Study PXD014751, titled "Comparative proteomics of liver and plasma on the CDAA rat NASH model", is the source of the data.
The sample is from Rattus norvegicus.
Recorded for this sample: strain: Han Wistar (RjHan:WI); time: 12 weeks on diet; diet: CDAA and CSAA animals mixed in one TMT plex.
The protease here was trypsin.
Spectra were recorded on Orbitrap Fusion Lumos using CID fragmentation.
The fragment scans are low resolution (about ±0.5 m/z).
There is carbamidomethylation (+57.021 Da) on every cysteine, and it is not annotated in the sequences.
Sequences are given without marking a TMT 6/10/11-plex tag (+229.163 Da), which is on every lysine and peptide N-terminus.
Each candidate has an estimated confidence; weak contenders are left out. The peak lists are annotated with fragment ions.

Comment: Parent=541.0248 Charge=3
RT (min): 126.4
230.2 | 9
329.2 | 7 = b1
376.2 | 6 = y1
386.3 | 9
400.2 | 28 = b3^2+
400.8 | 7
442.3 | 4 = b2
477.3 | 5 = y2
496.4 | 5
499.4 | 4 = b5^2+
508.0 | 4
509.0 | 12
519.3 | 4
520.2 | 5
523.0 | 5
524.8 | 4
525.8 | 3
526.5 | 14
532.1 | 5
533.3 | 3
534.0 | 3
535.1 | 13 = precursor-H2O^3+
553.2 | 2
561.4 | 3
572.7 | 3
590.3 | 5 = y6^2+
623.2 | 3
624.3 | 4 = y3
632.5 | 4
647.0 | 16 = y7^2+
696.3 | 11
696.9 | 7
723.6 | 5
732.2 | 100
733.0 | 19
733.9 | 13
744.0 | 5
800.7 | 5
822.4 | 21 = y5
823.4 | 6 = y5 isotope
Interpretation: VLKPTFTK
Chance of being right: 99%
Calculated monoisotopic mass: 1620.0583 Da
Precursor mass error: -3.5 ppm
Intensity explained: 31%
Bond coverage: 6 of 7
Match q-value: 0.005
Source protein: Ubiquitin carboxyl-terminal hydrolase 39 (Usp39, A6IAA2)
Species: Rattus norvegicus
Neutral mass: 1620.053 Da
Residues whose order the peaks leave open: P4-T5